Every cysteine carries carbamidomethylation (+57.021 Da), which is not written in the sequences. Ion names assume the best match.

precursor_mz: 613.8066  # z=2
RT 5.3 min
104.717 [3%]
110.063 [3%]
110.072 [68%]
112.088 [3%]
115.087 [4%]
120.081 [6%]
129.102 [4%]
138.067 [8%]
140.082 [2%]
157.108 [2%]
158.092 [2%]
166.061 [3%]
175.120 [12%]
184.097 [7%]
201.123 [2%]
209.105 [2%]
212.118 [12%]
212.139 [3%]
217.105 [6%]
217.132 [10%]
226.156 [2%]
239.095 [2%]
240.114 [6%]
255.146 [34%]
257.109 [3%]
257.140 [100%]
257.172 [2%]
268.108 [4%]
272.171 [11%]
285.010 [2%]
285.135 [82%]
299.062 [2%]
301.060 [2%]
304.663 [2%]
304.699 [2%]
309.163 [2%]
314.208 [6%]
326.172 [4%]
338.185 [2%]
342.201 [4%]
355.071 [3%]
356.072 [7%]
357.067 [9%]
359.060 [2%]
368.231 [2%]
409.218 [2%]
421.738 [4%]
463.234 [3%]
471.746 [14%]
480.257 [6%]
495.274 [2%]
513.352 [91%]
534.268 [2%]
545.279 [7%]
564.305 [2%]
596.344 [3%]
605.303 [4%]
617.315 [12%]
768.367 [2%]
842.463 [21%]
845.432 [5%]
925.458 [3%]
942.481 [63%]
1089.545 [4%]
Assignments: 175.120 is y1 | 338.185 is y2 | 409.218 is y3 | 480.257 is y4 | 617.315 is y5 | 309.163 is y5 2+ | 845.432 is y6 | 942.481 is y7 | 471.746 is y7 2+ | 1089.545 is y8 | 545.279 is y8 2+ | 285.135 is b2 | 157.108 is y1-H2O | 158.092 is y1-NH3 | 463.234 is y4-NH3 | 925.458 is y7-NH3 | 257.140 is a2 | 605.303 is precursor-NH3 2+ | 209.105 is internal HA | 326.172 is internal PK(+100.02) | 534.268 is internal PK(+100.02)HA | 768.367 is internal PK(+100.02)HAAY | 110.072 is immonium H | 112.088 is immonium R-NH3 | 120.081 is immonium F
Peptide matches: {"HFPK(+100.02)HAAYR": "99%"}
Modifications: succinylation on K4 | Elemental formula: C57H79N17O14 | Monoisotopic mass: 1225.5992 Da | Precursor mass error: -0.5 ppm | Backbone bonds with an ion: 8 of 8 | Protein's organism: Mus musculus | Precursor neutral mass: 1225.599 Da | Order not fixed by the main ion series: none

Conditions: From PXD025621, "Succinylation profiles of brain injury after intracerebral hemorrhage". Species: Mus musculus. Sample conditions: strain: C57BL/6; material: brain tissue; treatment: sham (saline injection); time: 3 days after surgery; extract: succinyllysine-enriched peptides. Proteins were subjected to digestion with trypsin. Mass spectrometer Q Exactive HF, fragmentation HCD.